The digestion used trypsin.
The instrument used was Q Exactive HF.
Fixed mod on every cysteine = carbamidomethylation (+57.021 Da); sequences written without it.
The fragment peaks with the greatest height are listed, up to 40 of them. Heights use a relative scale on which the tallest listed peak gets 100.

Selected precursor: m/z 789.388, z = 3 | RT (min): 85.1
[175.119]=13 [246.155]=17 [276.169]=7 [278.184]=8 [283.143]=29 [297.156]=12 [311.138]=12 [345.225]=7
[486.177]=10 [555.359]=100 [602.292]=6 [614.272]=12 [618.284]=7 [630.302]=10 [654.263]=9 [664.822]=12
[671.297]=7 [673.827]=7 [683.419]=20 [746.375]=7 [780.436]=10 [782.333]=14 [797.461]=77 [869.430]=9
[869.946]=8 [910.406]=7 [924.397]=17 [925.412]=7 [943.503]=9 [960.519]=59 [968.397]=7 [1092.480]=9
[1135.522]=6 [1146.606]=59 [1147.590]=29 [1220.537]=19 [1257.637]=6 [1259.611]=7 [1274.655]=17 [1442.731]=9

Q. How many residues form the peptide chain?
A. It contains 20 residues.

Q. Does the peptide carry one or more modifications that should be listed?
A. None.

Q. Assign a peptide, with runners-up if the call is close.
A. YFKPGGNCPAQWYNQPLVAR
Est. probability: 0.99

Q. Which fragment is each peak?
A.
| m/z | ion |
|---|---|
| 175.119 | y1 |
| 246.155 | y2 |
| 276.169 | int(FK) |
| 278.184 | y5²⁺ |
| 283.143 | a2 |
| 297.156 | b5²⁺ |
| 311.138 | b2 |
| 345.225 | y3 |
| 486.177 | int(PGGNC) |
| 555.359 | y5 |
| 683.419 | y6 |
| 780.436 | y7-NH3 |
| 797.461 | y7 |
| 924.397 | b8 |
| 943.503 | y8-NH3 |
| 960.519 | y8 |
| 1092.480 | b10 |
| 1146.606 | y9 |
| 1220.537 | b11 |
| 1257.637 | y10-NH3 |
| 1274.655 | y10 |
| 1442.731 | y12 |

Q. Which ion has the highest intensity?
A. m/z 555.359 is assigned as y5, that is, the last 5 residues (PLVAR), charge 1+.

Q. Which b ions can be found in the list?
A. b2, b5, b8, b10 and b11.

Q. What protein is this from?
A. Cell wall hydrolase (BATR1942_19960, A0ABM5M444), residues 102 to 121.